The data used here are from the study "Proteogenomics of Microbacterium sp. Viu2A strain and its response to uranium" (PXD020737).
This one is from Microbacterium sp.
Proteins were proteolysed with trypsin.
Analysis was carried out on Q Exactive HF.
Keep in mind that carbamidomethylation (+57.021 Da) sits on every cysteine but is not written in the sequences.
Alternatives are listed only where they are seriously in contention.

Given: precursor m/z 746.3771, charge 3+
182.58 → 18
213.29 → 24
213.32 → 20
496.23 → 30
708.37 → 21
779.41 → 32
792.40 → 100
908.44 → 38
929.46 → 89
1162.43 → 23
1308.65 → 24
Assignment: IRPFYDHPGFVEAFETGVR (prob. 0.90)
PTMs: none
Elemental formula: C105H149N27O28
Calculated monoisotopic mass: 2236.1065 Da
Error: +1.3 ppm
Bonds covered: 5 of 18
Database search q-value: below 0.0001
Order taken from the database: I1-D6, P8-V11, F14-R19
Labelled peaks: 708.37 -> y6; 779.41 -> y7; 908.44 -> y8; 1308.65 -> y12; 792.40 -> b6; 929.46 -> b7